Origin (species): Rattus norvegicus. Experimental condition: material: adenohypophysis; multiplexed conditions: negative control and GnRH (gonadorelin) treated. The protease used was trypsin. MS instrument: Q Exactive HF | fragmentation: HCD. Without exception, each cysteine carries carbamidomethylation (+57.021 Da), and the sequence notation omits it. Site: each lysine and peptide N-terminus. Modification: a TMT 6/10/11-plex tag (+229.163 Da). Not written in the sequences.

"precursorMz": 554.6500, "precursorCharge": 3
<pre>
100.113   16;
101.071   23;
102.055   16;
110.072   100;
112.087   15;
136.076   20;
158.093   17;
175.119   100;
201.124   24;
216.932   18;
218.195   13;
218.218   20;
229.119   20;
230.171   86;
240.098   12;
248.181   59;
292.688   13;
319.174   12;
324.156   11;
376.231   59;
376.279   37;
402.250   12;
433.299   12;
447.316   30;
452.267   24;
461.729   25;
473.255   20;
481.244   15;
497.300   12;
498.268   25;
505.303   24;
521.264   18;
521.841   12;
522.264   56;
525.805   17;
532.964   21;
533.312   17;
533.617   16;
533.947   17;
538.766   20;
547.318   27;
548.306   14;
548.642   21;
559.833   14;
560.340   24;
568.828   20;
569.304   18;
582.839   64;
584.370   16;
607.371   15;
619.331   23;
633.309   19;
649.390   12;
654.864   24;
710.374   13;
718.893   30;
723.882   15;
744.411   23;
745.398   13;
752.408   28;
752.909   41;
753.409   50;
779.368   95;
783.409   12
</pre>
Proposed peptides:
1. QRPPSGAGLAPPER [0.60]
Neutral mass: 1660.928 Da
Assigned peaks: imm. Q = 101.071; imm. E = 102.055; imm. R-NH3 = 112.087; y1-NH3 = 158.093; y1 = 175.119; whole tag = 230.171; y4-NH3 = 481.244; b2-NH3 = 497.300; y4 = 498.268; b9++ = 547.318; prec-H2O+++ = 548.642; y5 = 569.304; b10++ = 582.839; b13++ = 744.411